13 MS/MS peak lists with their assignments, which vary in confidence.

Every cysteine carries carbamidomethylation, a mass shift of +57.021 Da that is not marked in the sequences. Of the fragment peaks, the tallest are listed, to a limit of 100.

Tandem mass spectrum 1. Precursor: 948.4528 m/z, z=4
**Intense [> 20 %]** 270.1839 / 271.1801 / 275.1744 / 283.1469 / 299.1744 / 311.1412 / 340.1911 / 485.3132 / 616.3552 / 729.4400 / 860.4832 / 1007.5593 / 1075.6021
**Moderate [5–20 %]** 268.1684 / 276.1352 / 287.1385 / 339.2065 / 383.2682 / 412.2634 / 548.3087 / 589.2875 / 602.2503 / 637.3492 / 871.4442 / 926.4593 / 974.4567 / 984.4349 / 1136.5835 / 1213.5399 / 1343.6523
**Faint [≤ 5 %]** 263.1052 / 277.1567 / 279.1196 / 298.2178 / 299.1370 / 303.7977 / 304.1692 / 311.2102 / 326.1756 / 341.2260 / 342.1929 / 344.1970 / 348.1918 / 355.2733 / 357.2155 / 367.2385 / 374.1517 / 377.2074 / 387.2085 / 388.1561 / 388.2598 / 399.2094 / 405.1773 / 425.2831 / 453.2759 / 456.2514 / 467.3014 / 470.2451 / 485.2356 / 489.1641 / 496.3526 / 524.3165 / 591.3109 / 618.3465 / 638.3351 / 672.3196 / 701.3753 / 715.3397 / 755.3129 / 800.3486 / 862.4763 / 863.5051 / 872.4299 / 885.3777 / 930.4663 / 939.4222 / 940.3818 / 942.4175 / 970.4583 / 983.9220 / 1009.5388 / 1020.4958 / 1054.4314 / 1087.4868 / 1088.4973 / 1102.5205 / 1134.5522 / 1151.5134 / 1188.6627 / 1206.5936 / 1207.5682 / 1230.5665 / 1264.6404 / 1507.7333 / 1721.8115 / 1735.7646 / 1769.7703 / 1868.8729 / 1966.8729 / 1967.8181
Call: not identified

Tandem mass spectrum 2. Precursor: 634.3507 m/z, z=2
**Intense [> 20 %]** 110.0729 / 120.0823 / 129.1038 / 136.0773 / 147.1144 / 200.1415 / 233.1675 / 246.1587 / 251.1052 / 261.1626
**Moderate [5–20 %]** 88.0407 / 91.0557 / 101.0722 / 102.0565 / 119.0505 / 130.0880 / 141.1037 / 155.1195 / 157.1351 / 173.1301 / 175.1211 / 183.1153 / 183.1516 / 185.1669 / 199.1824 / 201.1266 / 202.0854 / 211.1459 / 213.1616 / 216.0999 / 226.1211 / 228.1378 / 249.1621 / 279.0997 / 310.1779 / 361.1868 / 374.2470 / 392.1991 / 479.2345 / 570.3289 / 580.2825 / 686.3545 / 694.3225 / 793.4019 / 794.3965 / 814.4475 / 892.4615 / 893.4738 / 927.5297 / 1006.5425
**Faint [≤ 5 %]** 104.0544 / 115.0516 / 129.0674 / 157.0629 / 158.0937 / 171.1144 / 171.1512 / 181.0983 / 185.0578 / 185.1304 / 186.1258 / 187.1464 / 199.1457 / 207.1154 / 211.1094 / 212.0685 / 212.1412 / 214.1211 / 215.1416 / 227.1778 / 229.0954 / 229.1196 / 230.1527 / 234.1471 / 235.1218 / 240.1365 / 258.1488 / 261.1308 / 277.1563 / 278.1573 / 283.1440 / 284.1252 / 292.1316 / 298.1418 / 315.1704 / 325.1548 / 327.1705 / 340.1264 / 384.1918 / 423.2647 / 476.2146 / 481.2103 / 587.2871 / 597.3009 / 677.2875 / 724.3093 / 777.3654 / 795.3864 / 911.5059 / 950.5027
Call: unassigned

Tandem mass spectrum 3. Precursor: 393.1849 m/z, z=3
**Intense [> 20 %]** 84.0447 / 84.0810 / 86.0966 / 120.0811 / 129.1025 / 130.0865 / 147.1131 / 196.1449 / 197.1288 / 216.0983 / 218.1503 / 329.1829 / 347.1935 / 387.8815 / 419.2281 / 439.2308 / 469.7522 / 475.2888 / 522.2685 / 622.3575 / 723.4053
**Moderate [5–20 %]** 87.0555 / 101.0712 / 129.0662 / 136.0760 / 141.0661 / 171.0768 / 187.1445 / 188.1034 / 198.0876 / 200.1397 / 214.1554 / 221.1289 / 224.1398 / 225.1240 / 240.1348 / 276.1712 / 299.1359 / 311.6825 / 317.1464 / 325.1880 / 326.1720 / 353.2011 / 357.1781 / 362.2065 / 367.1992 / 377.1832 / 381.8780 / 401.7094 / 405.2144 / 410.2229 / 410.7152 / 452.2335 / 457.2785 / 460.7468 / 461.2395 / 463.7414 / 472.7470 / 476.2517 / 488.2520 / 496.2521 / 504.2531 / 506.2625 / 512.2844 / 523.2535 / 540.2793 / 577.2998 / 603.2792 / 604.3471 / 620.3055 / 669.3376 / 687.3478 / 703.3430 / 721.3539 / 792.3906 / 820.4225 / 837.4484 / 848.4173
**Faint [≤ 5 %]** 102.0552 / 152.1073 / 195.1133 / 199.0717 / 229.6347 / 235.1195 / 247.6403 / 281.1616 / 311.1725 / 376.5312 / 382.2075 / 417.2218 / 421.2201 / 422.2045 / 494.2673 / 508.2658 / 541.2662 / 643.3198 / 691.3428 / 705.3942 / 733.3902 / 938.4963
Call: no confident match

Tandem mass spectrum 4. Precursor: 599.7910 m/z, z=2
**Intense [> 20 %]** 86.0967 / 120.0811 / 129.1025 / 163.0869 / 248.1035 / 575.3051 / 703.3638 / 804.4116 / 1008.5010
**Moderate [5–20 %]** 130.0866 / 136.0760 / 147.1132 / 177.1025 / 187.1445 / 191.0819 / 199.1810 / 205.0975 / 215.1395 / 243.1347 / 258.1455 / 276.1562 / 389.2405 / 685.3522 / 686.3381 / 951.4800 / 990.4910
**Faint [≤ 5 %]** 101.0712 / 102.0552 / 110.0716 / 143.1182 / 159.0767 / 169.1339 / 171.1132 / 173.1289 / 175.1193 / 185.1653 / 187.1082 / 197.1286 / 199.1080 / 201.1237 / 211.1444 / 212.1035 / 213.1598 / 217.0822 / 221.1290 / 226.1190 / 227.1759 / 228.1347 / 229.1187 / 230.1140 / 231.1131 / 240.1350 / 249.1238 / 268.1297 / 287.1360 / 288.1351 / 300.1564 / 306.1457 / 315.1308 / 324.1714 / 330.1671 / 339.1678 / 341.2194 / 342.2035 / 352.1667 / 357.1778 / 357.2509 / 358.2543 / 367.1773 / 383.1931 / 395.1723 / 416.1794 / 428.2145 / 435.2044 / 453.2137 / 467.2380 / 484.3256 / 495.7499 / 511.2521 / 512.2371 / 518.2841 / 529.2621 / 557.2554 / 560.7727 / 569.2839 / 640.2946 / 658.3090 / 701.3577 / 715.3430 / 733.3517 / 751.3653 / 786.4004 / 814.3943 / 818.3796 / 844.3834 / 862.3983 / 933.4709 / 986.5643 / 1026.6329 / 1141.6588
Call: [+42.0106]-FGFTQGELEK picked at isotope +1
ID confidence: high, 90%
Alternatives: none
Stretches of unproven order: none
Peaks accounted for: 147.1132 y1 | 276.1562 y2 | 389.2405 y3 | 518.2841 y4 | 575.3051 y5 | 703.3638 y6 | 804.4116 y7 | 951.4800 y8 | 1008.5010 y9 | 129.1025 y1-H2O | 130.0866 y1-NH3 | 258.1455 y2-H2O | 685.3522 y6-H2O | 686.3381 y6-NH3 | 786.4004 y7-H2O | 933.4709 y8-H2O | 467.2380 y8-H2O(2+) | 990.4910 y9-H2O | 495.7499 y9-H2O(2+) | 177.1025 internal GF-CO | 205.0975 internal GF | 212.1035 internal TQ-H2O | 215.1395 internal EL-CO | 221.1290 internal FT-CO | 230.1140 internal TQ | 231.1131 internal FT-H2O | 243.1347 internal EL | 249.1238 internal FT | 287.1360 internal TQG | 288.1351 internal GFT-H2O | 300.1564 internal GEL | 306.1457 internal GFT | 315.1308 internal QGE | 416.1794 internal TQGE | 428.2145 internal QGEL | 86.0967 L/I immonium | 101.0712 Q immonium | 102.0552 E immonium | 120.0811 F immonium

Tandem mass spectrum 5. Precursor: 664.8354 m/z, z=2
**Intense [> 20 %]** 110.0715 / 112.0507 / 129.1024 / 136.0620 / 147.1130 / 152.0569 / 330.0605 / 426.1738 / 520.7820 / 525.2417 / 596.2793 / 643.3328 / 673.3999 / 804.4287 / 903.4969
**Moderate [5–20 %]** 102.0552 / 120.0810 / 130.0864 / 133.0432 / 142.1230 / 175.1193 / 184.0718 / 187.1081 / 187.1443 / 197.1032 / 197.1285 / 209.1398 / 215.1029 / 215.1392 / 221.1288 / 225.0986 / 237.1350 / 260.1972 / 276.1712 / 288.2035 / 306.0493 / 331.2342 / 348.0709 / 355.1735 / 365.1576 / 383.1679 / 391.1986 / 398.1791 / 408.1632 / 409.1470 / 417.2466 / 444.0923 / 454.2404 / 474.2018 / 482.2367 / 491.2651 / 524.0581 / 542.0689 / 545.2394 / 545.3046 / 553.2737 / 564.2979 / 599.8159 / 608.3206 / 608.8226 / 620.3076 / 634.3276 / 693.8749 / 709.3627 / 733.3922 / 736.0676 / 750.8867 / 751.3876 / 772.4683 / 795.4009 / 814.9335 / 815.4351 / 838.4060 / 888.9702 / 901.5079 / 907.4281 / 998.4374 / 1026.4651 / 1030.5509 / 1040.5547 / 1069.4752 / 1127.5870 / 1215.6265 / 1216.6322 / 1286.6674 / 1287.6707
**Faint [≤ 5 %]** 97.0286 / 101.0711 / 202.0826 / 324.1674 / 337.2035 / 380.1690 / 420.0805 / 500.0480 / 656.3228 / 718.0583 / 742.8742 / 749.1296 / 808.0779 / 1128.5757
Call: [+42.0106]-SASHVALECALK picked at isotope +1
ID confidence: high, 90%
Alternatives: none
Stretches of unproven order: none
Peaks accounted for: 147.1130 y1 | 260.1972 y2 | 331.2342 y3 | 491.2651 y4 | 620.3076 y5 | 733.3922 y6 | 804.4287 y7 | 903.4969 y8 | 1040.5547 y9 | 520.7820 y9(2+) | 1127.5870 y10 | 564.2979 y10(2+) | 599.8159 y11(2+) | 129.1024 y1-H2O | 130.0864 y1-NH3 | 102.0552 a1 | 324.1674 internal SHV | 474.2018 internal ALEC | 110.0715 H immonium | 133.0432 C(cam) immonium | 1128.5757 y10 13C

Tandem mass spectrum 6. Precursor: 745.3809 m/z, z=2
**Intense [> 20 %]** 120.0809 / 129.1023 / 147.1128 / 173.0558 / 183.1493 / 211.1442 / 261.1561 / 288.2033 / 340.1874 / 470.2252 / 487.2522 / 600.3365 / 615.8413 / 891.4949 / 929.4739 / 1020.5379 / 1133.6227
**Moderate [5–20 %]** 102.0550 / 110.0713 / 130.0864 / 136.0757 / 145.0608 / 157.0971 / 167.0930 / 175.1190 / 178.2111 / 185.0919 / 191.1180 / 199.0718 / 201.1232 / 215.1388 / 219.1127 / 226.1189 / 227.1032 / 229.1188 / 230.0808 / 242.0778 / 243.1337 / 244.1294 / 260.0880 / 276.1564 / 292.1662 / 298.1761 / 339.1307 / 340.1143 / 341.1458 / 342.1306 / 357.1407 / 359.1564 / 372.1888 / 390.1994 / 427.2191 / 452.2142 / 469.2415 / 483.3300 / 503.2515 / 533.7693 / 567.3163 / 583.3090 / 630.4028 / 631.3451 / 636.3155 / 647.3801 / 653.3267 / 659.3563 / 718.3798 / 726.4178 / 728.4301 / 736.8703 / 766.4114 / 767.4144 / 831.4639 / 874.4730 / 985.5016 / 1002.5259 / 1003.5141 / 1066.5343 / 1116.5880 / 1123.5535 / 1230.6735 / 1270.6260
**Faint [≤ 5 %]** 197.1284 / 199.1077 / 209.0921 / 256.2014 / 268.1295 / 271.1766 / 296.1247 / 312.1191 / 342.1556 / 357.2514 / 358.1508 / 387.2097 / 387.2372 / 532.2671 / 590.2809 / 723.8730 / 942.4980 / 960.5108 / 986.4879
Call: [+42.0106]-ESPLEYKLPENK picked at isotope +1
ID confidence: high, 90%
Alternatives: none
Stretches of unproven order: none
Peaks accounted for: 147.1128 y1 | 261.1561 y2 | 390.1994 y3 | 487.2522 y4 | 600.3365 y5 | 728.4301 y6 | 891.4949 y7 | 1020.5379 y8 | 1133.6227 y9 | 567.3163 y9(2+) | 1230.6735 y10 | 615.8413 y10(2+) | 659.3563 y11(2+) | 129.1023 y1-H2O | 130.0864 y1-NH3 | 244.1294 y2-NH3 | 372.1888 y3-H2O | 469.2415 y4-H2O | 470.2252 y4-NH3 | 583.3090 y5-NH3 | 874.4730 y7-NH3 | 1003.5141 y8-NH3 | 1116.5880 y9-NH3 | 298.1761 internal SPL | 340.1874 internal PLE | 341.1458 internal PEN | 427.2191 internal SPLE | 503.2515 internal PLEY | 631.3451 internal PLEYK | 102.0550 E immonium | 136.0757 Y immonium | 342.1556 internal PEN 13C

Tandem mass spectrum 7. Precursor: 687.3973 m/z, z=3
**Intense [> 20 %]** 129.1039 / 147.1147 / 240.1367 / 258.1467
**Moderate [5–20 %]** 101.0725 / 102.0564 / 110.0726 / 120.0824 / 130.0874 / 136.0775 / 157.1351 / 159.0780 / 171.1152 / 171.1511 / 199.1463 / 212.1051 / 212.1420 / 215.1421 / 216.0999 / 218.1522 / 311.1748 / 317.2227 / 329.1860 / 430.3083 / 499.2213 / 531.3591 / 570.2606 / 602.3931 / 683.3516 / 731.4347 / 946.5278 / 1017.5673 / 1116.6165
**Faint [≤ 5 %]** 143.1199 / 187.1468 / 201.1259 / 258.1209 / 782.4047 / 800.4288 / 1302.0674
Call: no confident match

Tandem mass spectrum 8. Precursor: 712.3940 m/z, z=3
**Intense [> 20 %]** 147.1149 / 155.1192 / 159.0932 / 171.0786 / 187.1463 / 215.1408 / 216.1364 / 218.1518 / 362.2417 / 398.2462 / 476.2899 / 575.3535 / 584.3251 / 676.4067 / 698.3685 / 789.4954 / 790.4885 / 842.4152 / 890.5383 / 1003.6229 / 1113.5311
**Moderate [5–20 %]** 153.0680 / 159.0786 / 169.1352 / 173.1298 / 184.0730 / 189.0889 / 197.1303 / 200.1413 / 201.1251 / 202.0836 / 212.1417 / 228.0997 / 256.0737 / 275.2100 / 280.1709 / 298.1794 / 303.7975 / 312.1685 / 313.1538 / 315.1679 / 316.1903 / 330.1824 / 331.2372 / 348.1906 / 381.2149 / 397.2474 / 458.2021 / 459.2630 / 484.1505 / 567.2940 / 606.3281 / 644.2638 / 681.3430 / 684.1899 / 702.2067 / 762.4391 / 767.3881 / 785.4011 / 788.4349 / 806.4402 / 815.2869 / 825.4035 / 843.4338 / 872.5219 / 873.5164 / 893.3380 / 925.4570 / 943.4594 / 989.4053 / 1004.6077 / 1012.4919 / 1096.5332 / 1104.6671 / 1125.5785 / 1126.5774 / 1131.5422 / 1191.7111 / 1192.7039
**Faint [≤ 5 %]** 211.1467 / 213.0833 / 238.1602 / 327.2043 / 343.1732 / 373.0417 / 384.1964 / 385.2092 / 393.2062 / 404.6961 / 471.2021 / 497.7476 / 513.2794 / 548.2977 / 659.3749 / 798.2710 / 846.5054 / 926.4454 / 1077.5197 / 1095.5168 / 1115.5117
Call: not identified

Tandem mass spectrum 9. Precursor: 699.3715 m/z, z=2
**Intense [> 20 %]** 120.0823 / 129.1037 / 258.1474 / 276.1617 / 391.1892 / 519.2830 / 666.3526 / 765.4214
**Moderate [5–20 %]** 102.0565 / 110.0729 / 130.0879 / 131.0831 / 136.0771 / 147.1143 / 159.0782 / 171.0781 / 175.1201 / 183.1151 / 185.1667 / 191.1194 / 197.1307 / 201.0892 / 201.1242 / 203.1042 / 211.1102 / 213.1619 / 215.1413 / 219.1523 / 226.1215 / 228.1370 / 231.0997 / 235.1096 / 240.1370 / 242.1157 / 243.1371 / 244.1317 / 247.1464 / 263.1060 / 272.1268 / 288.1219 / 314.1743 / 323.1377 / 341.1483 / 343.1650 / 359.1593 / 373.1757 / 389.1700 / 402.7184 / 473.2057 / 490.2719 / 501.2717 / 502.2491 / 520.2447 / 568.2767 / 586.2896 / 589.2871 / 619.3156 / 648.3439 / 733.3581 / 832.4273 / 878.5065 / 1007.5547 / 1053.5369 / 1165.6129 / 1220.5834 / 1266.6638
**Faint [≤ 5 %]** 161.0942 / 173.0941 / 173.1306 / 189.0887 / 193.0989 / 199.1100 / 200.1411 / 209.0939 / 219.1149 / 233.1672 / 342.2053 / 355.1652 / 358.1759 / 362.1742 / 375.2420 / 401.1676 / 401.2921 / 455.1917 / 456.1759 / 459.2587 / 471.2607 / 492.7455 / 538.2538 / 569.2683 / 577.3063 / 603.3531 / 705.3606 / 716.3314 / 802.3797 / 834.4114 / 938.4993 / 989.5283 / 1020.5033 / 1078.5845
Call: FDKDILNYIQ[+0.9840]K
ID confidence: high, 95%
Alternatives: none
Stretches of unproven order: F1-D2, D4-I5, N7-I9
Peaks accounted for: 147.1143 y1 | 276.1617 y2 | 666.3526 y5 | 1007.5547 y8 | 263.1060 b2 | 619.3156 b5 | 129.1037 y1-H2O | 130.0879 y1-NH3 | 258.1474 y2-H2O | 235.1096 a2 | 342.2053 internal DIL | 359.1593 internal DKD | 520.2447 internal NYIQ[+0.9840] | 120.0823 F immonium | 136.0771 Y immonium

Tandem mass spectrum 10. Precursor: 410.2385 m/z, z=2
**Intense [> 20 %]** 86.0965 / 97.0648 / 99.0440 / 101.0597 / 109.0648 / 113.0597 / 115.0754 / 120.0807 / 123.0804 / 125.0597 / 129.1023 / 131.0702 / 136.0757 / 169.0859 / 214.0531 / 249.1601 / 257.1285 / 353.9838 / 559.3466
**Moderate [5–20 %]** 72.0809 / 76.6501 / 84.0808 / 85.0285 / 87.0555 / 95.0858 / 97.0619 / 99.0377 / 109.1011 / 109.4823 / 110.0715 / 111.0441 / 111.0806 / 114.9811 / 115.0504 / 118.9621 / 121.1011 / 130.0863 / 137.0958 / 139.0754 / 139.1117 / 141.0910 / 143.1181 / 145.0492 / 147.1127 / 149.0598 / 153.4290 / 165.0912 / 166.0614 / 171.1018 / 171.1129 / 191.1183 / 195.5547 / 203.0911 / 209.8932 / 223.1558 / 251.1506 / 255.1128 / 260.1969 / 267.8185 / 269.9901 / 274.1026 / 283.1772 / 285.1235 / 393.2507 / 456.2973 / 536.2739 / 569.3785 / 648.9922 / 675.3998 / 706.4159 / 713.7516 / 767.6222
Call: unknown

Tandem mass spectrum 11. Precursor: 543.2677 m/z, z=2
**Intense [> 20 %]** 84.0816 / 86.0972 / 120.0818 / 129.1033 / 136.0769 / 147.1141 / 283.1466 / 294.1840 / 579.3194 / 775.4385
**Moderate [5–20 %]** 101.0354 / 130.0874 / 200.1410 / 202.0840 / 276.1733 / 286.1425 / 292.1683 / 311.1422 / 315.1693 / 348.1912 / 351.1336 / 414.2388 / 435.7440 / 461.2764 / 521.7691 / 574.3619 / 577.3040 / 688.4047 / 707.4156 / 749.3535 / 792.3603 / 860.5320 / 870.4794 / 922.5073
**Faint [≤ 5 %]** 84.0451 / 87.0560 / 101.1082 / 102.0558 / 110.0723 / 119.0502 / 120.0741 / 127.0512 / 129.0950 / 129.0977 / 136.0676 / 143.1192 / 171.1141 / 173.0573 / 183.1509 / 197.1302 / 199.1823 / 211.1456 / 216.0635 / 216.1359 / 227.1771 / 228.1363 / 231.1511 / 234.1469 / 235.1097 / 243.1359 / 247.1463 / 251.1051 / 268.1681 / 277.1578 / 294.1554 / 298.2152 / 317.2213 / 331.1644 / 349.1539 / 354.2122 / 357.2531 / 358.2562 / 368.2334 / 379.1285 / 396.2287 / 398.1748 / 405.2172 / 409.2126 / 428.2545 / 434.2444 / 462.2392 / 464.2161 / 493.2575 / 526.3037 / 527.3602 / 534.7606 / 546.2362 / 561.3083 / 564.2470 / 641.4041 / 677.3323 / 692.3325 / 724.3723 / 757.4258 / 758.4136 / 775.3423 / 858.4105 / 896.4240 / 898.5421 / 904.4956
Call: [+42.0106]-GDYKGLDFK picked at isotope +1
ID confidence: high, 90%
Alternatives: none
Stretches of unproven order: G5-L6
Peaks accounted for: 147.1141 y1 | 294.1840 y2 | 409.2126 y3 | 579.3194 y5 | 707.4156 y6 | 354.2122 y6(2+) | 870.4794 y7 | 435.7440 y7(2+) | 493.2575 y8(2+) | 129.1033 y1-H2O | 130.0874 y1-NH3 | 276.1733 y2-H2O | 277.1578 y2-NH3 | 561.3083 y5-H2O | 143.1192 internal GL-CO | 171.1141 internal GL | 286.1425 internal GLD | 292.1683 internal YK | 414.2388 internal KGLD | 464.2161 internal DYKG | 84.0816 K-NH3 immonium | 86.0972 L/I immonium | 101.1082 K immonium | 120.0818 F immonium | 136.0769 Y immonium

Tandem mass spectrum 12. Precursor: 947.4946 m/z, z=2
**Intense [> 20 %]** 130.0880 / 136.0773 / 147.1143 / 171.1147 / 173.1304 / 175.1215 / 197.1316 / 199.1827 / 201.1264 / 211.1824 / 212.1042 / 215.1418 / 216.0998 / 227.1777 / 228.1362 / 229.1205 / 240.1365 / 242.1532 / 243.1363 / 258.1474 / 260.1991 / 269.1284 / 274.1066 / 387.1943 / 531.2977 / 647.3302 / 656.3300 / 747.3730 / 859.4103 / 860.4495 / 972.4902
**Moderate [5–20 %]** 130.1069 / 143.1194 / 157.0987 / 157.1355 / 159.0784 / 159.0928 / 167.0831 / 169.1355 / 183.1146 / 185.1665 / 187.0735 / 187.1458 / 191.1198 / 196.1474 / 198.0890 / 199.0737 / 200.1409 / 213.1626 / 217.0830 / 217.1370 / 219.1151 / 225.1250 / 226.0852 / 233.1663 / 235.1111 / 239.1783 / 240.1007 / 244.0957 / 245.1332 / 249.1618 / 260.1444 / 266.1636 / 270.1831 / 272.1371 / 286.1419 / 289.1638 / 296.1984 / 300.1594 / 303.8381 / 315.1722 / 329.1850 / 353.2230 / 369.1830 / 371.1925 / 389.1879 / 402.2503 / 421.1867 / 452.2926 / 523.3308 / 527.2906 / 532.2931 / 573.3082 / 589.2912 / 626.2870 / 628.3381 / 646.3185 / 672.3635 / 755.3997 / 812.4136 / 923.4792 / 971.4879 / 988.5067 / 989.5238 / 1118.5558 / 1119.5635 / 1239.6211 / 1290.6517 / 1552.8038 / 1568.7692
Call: none found

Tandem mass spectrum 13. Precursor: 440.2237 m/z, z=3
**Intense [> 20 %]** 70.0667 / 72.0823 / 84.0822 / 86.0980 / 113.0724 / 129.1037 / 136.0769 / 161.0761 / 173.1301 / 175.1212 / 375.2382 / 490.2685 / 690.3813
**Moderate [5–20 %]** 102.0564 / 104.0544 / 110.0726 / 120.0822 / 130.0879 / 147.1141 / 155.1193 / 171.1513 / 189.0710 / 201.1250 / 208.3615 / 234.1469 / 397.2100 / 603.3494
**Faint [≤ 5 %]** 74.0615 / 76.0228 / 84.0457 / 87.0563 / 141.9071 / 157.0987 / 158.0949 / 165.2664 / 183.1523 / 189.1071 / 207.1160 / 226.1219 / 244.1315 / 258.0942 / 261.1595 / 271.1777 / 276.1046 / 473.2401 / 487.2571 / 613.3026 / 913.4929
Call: not identified

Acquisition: Sample species: Borreliella burgdorferi. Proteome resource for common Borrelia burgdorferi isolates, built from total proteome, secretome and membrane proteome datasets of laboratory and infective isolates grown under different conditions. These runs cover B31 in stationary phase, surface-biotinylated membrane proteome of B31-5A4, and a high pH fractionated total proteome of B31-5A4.